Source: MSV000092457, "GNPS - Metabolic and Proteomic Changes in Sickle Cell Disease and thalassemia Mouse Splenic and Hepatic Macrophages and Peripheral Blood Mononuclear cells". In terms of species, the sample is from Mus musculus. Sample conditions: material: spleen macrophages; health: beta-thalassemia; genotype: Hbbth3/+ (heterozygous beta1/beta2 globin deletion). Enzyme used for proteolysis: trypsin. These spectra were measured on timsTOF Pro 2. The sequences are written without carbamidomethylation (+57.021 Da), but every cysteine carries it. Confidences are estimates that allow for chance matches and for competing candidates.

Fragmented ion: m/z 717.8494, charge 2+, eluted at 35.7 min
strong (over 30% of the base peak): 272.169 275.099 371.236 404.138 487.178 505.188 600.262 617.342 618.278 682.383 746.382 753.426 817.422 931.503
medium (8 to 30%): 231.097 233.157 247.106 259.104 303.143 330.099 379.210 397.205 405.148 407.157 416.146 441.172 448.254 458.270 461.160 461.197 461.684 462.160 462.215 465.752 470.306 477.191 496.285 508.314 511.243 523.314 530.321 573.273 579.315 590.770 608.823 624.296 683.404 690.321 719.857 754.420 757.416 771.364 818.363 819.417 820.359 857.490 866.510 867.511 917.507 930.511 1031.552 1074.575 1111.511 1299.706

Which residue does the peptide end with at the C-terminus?
R, arginine.

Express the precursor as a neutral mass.
Mass (neutral) 1433.684 Da, computed as (m/z − 1.00728) × 2.

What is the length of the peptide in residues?
12 amino acid residues.

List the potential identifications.
[Gln->pyro-Glu]-QYETLAEM[Oxidation]VVPR
Match probability: 99%
Not ruled out: none in contention

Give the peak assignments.
272.169: y2; 371.236: y3; 470.306: y4; 617.342: y5; 746.382: y6; 817.422: y7; 930.511: y8; 465.752: y8²⁺; 1031.552: y9; 275.099: b2; 404.138: b3; 505.188: b4; 618.278: b5; 818.363: b7; 682.383: y6-CH4SO; 753.426: y7-CH4SO; 487.178: b4-H2O; 600.262: b5-H2O; 247.106: a2; 477.191: a4; 231.097: int(ET)

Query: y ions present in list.
y2, y3, y4, y5, y6, y7, y8 and y9.

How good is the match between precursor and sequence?
The theoretical value, m/z 717.8503, yields a relative error of -1.3 ppm.